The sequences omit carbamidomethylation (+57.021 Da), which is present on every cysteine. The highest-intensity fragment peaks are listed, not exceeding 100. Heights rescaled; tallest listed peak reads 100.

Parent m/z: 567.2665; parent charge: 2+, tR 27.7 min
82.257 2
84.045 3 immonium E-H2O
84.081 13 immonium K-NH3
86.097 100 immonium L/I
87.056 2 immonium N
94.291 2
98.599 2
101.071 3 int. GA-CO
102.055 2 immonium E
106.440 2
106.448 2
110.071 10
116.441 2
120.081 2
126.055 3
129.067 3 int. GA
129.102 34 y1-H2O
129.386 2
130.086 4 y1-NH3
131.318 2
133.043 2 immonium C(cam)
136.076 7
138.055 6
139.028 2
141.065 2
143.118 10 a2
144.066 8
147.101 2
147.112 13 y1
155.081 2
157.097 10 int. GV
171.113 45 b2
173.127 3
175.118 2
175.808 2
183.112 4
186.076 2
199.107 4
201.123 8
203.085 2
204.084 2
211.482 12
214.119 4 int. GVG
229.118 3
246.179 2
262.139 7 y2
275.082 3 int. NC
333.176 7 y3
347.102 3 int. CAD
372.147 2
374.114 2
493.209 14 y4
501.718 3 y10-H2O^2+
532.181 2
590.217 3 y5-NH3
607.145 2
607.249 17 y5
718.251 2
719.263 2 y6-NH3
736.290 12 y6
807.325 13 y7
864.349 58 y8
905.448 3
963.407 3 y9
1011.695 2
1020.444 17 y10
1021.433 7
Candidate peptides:
1. IGVGAENCADK	firm
Mods: only the fixed ones; Theoretical neutral mass: 1132.5183 Da; Mass error: +0.2 ppm; Intensity explained: 76%; Backbone bonds with an ion: 10 of 10; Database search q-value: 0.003; Order not shown by the fragments: none

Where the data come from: Conditions of this sample: organism: human gut metagenome; material: feces. The digest was prepared with trypsin. Data were collected on Q Exactive HF.